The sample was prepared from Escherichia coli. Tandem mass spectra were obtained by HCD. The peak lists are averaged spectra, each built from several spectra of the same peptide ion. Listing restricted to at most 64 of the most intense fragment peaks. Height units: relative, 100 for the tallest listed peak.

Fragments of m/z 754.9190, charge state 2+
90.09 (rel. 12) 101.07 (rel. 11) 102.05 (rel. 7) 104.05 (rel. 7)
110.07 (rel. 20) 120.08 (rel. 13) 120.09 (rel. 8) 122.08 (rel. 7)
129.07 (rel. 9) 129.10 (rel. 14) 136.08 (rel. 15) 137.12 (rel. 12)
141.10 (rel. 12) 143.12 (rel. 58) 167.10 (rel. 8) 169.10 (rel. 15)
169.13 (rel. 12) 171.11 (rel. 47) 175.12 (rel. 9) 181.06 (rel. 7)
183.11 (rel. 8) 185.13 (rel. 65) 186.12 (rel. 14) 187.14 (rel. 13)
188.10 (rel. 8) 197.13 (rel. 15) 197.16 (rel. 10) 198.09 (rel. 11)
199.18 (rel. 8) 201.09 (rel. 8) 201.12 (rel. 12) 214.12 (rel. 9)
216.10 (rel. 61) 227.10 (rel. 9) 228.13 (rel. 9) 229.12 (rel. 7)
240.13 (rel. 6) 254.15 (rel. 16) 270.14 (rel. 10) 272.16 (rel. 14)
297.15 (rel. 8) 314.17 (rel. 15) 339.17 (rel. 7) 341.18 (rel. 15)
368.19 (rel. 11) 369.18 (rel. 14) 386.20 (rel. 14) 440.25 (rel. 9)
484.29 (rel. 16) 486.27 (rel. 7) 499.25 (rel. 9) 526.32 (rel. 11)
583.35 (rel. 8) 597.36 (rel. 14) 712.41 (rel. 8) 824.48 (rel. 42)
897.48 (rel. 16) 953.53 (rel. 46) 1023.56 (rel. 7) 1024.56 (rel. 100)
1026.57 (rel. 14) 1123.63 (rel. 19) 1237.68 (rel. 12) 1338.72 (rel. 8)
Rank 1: AVTNVAELNALVER(+10)
Conf.: 0.99
Competing matches: -
Modifications: a heavy SILAC label on R14; Elemental formula: C58[13C]6H111N15[15N]4O22; Backbone bonds with an ion: 10 of 13; Source protein: Bifunctional aldehyde-alcohol dehydrogenase AdhE (adhE, P0A9Q7); Location: 2-15; Species: Escherichia coli
Assignments: 102.05 (imm E) | 143.12 (a2) | 171.11 (b2) | 183.11 (internal VT-18) | 185.13 (y1) | 186.12 (internal NV-28) | 188.10 (internal TN-28) | 198.09 (internal TN-18) | 201.09 (internal AE) | 201.12 (internal VT) | 214.12 (internal NV) | 216.10 (internal TN) | 228.13 (internal LN) | 229.12 (internal VE) | 254.15 (b3-18) | 272.16 (b3) | 314.17 (y2) | 368.19 (b4-18) | 369.18 (b4-17) | 386.20 (b4) | 526.32 (y4) | 597.36 (y5) | 824.48 (y7) | 953.53 (y8) | 1024.56 (y9) | 1123.63 (y10) | 1237.68 (y11) | 1338.72 (y12)